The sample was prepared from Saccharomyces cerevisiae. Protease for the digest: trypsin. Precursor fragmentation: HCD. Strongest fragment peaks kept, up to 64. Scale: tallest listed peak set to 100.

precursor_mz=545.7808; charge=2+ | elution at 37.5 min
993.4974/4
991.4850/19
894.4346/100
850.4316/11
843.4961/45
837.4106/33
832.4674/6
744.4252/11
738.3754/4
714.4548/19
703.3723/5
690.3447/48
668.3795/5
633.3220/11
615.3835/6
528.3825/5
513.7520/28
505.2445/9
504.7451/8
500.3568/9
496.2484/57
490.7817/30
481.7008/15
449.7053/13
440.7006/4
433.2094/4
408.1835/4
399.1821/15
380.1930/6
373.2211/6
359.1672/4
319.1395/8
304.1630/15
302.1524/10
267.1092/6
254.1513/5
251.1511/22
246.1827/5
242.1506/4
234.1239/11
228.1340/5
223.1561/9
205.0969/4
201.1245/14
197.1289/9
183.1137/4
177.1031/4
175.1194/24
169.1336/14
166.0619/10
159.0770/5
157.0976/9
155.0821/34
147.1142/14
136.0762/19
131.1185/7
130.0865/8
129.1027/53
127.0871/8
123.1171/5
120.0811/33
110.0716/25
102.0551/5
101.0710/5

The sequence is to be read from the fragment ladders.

Precursor m/z = 545.7808, charge = 2+, neutral mass = 1089.547 Da.

y-ion series, C-terminus onward, starting at 19.018 (water plus a proton):
y1 175.1194: +156.1016 = R
y2 304.1630: +129.0436 = E
y3 433.2094: +129.0464 = E
y5 633.3220: +200.1126 = a gap consistent with L/I + S, or T + V
y6 690.3447: +57.0227 = G
y7 837.4106: +147.0659 = F
y8 894.4346: +57.0240 = G
y9 991.4850: +97.0504 = P
Intact peptide (MH+) less the final y ion: 99.07 = V

b series, read from the N-terminus, beginning at a proton (1.007):
b2 197.1289: +196.1216 = a gap consistent with P + V
b3 254.1513: +57.0224 = G

Partial sequence: VPGFG[200.1126]EER.

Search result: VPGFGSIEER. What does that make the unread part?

200.1126 = SI (calculated 200.116)
Its calculated mass is 1089.545 Da, and the precursor gives 1089.547.

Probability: 0.99
Annotated peaks: 175.1194 is y1, 304.1630 is y2, 433.2094 is y3, 633.3220 is y5, 690.3447 is y6, 837.4106 is y7, 894.4346 is y8, 991.4850 is y9, 496.2484 is y9++, 197.1289 is b2, 254.1513 is b3, 169.1336 is a2, 302.1524 is internal PGF, 102.0551 is E immonium, 120.0811 is F immonium